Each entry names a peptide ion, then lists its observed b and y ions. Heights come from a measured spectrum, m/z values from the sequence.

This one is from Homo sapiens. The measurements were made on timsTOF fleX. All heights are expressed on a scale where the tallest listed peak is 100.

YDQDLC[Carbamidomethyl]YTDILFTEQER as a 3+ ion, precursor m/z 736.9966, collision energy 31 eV
[304.162, 45] [y2]
[405.193, 100] [y6 2+]
[561.263, 45] [y4]
[575.791, 88] [y9 2+]
[635.267, 42] [b5]
[662.310, 73] [y5]
[795.298, 35] [b6]
[809.379, 52] [y6]
[922.463, 45] [y7]
[958.361, 22] [b7]
[1150.574, 33] [y9]
[1174.436, 69] [b9]
[1287.520, 54] [b10]
[1400.604, 48] [b11]

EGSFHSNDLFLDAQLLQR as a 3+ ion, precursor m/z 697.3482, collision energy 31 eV
[303.178, 35] [y2]
[416.262, 35] [y3]
[422.238, 53] [y7 2+]
[437.670, 51] [b8 2+]
[478.780, 75] [y8 2+]
[494.212, 42] [b9 2+]
[529.346, 44] [y4]
[552.314, 51] [y9 2+]
[558.231, 54] [b5]
[567.746, 47] [b10 2+]
[624.288, 63] [b11 2+]
[657.404, 89] [y5]
[681.802, 34] [b12 2+]
[717.320, 75] [b13 2+]
[728.441, 97] [y6]
[781.350, 43] [b14 2+]
[837.892, 56] [b15 2+]
[843.468, 100] [y7]
[874.333, 36] [b8]
[894.434, 98] [b16 2+]
[908.971, 63] [y15 2+]
[956.552, 56] [y8]
[987.417, 37] [b9]
[1103.621, 33] [y9]
[1134.485, 34] [b10]
[1247.569, 36] [b11]
[1362.596, 18] [b12]
[1433.633, 31] [b13]

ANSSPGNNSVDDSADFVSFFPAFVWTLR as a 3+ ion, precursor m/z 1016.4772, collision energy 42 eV
[360.151, 58] [b4]
[389.251, 72] [y3]
[495.282, 100] [y8 2+]
[568.816, 82] [y9 2+]
[575.330, 77] [y4]
[674.398, 55] [y5]
[829.344, 35] [b9]
[989.557, 46] [y8]
[1136.625, 36] [y9]
[1283.693, 8] [y10]
[1431.562, 30] [b15]
[1578.630, 9] [b16]

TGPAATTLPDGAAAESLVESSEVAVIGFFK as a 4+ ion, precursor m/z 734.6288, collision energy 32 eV
[391.234, 30] [y7 2+]
[398.203, 29] [b5]
[441.250, 10] [y3]
[498.271, 53] [y4]
[499.251, 30] [b6]
[592.322, 47] [y11 2+]
[600.299, 26] [b7]
[611.355, 100] [y5]
[706.377, 44] [y13 2+]
[710.424, 39] [y6]
[713.383, 52] [b8]
[762.919, 49] [y14 2+]
[781.461, 40] [y7]
[870.956, 46] [y16 2+]
[880.529, 26] [y8]
[906.475, 24] [y17 2+]
[925.463, 24] [b10]
[982.484, 38] [b11]
[1009.572, 38] [y9]
[1053.521, 28] [b12]
[1096.604, 33] [y10]
[1112.063, 35] [y22 2+]
[1124.558, 5] [b13]
[1183.636, 10] [y11]
[1195.595, 24] [b14]
[1312.678, 35] [y12]
[1411.670, 12] [b16]

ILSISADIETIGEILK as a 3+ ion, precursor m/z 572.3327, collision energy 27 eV
[314.207, 22] [b3]
[373.281, 79] [y3]
[427.292, 39] [b4]
[502.324, 47] [y4]
[514.324, 55] [b5]
[559.345, 81] [y5]
[585.361, 49] [b6]
[672.429, 39] [y6]
[700.388, 100] [b7]
[701.395, 29] [y13 2+]
[744.911, 83] [y14 2+]
[773.477, 80] [y7]
[813.472, 8] [b8]
[902.519, 59] [y8]
[942.514, 58] [b9]
[1043.562, 29] [b10]
[1130.630, 46] [y10]
[1201.667, 42] [y11]
[1288.699, 68] [y12]

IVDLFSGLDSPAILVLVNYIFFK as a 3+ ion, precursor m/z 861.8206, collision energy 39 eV
[213.160, 4] [b2]
[294.181, 12] [y2]
[328.187, 31] [b3]
[441.250, 26] [y3]
[441.271, 27] [b4]
[465.758, 8] [y7 2+]
[522.300, 3] [y8 2+]
[554.334, 15] [y4]
[571.834, 6] [y9 2+]
[588.339, 19] [b5]
[628.376, 4] [y10 2+]
[675.371, 18] [b6]
[684.918, 3] [y11 2+]
[717.397, 24] [y5]
[720.437, 3] [y12 2+]
[732.393, 13] [b7]
[768.963, 5] [y13 2+]
[812.479, 4] [y14 2+]
[831.440, 68] [y6]
[845.477, 11] [b8]
[926.535, 4] [y16 2+]
[930.508, 100] [y7]
[955.045, 5] [y17 2+]
[960.504, 14] [b9]
[998.561, 3] [y18 2+]
[1043.592, 88] [y8]
[1047.536, 19] [b10]
[1072.096, 7] [y19 2+]
[1128.638, 3] [y20 2+]
[1142.661, 37] [y9]
[1144.589, 5] [b11]
[1186.151, 4] [y21 2+]
[1215.626, 32] [b12]
[1255.745, 18] [y10]
[1328.710, 16] [b13]
[1368.829, 1] [y11]
[1439.866, 3] [y12]
[1441.794, 5] [b14]
[1536.919, 5] [y13]
[1540.862, 1] [b15]
[1623.951, 4] [y14]
[1653.946, 3] [b16]

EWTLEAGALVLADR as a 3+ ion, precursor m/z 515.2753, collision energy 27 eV
[290.146, 8] [y2]
[316.129, 31] [b2]
[361.183, 47] [y3]
[417.177, 95] [b3]
[474.267, 72] [y4]
[530.261, 42] [b4]
[573.336, 100] [y5]
[659.304, 27] [b5]
[686.420, 31] [y6]
[730.341, 45] [b6]
[787.362, 18] [b7]
[814.478, 43] [y8]
[858.399, 30] [b8]
[885.515, 27] [y9]
[971.483, 49] [b9]
[1014.558, 18] [y10]
[1070.552, 40] [b10]

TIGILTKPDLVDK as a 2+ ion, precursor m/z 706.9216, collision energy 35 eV
[272.160, 57] [b3]
[385.245, 30] [b4]
[474.292, 57] [y4]
[498.329, 46] [b5]
[686.372, 40] [y6]
[727.471, 11] [b7]
[814.467, 38] [y7]
[915.515, 63] [y8]
[939.551, 27] [b9]
[1028.599, 44] [y9]
[1151.703, 100] [b11]
[1198.704, 61] [y11]
[1266.730, 8] [b12]

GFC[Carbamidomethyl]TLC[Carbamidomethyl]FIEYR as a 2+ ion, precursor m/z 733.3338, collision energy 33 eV
[338.182, 41] [y2]
[365.128, 32] [b3]
[466.175, 61] [b4]
[467.225, 32] [y3]
[579.260, 28] [b5]
[580.309, 43] [y4]
[727.377, 100] [y5]
[739.290, 31] [b6]
[887.408, 50] [y6]
[999.443, 8] [b8]
[1000.492, 44] [y7]
[1101.540, 15] [y8]
[1261.570, 51] [y9]

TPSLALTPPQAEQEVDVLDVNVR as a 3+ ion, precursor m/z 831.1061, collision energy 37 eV
[388.230, 100] [y3]
[470.261, 49] [b5]
[487.299, 41] [y4]
[583.345, 48] [b6]
[602.326, 44] [y5]
[643.341, 37] [y11 2+]
[684.393, 65] [b7]
[715.410, 70] [y6]
[781.445, 33] [b8]
[814.478, 83] [y7]
[855.936, 65] [y15 2+]
[878.498, 37] [b9]
[904.463, 52] [y16 2+]
[929.505, 77] [y8]
[954.987, 48] [y17 2+]
[1006.557, 30] [b10]
[1028.573, 30] [y9]
[1077.594, 18] [b11]
[1157.616, 39] [y10]
[1206.636, 40] [b12]
[1677.833, 17] [b16]